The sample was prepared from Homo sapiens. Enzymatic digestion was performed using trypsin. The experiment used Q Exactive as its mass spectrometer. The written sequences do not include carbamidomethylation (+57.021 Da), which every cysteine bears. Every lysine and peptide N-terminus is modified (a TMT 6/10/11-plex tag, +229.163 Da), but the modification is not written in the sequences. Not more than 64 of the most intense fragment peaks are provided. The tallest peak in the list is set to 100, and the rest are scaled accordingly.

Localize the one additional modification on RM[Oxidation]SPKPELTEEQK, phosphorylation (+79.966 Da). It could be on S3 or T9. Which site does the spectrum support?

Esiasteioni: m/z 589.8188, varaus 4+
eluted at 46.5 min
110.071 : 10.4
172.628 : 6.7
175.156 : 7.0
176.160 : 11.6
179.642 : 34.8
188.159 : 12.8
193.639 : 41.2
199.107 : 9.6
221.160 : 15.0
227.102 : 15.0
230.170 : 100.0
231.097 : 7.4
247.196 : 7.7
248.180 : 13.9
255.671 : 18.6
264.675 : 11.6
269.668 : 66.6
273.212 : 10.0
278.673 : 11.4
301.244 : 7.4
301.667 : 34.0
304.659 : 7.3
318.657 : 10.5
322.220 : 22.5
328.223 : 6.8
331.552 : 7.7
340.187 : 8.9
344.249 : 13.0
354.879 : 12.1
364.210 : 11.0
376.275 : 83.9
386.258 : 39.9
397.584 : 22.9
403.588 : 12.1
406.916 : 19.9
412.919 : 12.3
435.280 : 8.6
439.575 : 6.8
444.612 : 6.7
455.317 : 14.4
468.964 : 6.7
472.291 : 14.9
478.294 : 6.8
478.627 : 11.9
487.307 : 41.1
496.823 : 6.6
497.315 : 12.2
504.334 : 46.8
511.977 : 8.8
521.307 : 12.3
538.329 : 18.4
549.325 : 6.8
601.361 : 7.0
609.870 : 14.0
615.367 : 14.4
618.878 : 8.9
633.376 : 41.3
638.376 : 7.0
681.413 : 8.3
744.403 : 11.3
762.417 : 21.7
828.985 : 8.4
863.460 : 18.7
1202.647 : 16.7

The assignment to S3 agrees with y10^2 at 828.985, y5 at 863.460 and y8 at 1202.647, while the assignment to T9 does not. Answer: S3 (RM[Oxidation]S[Phospho]PKPELTEEQK).

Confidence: 0.99
Annotated peaks: b1^2 (193.639); cleaved tag (230.170); b3-H3PO4^2 (301.667); int(PEL) (340.187); y1 (376.275); y2-NH3 (487.307); y2 (504.334); y3-H2O (615.367); y3 (633.376); int(PKPE) (681.413); y4-H2O (744.403); y4 (762.417); y10^2 (828.985); y5 (863.460); y8 (1202.647)